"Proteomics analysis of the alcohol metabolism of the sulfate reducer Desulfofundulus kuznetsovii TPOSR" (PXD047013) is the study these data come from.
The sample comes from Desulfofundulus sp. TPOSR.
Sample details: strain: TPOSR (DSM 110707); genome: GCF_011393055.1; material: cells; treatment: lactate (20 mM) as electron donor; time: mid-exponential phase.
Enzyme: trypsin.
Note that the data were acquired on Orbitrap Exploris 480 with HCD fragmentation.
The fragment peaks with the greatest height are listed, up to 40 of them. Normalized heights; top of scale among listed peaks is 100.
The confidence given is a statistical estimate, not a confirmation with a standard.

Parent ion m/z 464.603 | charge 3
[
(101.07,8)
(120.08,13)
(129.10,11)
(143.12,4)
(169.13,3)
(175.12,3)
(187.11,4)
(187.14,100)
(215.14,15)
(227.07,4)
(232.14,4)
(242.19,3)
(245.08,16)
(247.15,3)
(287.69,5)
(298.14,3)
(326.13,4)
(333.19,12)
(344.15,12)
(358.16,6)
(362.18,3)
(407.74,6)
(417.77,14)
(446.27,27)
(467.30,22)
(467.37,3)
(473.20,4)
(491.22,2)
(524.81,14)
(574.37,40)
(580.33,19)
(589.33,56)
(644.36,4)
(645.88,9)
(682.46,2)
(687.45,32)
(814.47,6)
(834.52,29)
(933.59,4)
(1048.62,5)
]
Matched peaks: y1 +R at 175.12 | y2 +G at 232.14 | y3 +T at 333.19 | y4 +L at 446.27 | y5 +K at 574.37 | y5^2 at 287.69 | y6 +L at 687.45 | y7 +F at 834.52 | y7^2 at 417.77 | y8 +V at 933.59 | y8^2 at 467.30 | y9 +D at 1048.62 | y9^2 at 524.81 | y10^2 +E at 589.33 | y11^2 +L at 645.88 | b2 +TL at 215.14 | y10-H2O^2 at 580.33 | a2 at 187.14 | internal ED-H2O at 227.07 | internal ED at 245.08 | internal VF at 247.15 | internal EDV-H2O at 326.13 | internal EDV at 344.15 | internal LED at 358.16 | internal DVF at 362.18 | internal EDVF at 491.22 | Imm-F at 120.08
Top candidate: TLEDVFLKLTGR (confident, 99%)
From protein: Lipooligosaccharide transport system ATP-binding protein (SAMN02745219_02049, A0A1M6HMP5)
Protein positions: 306-317
Measured neutral mass: 1390.787 Da
Order taken from the database: none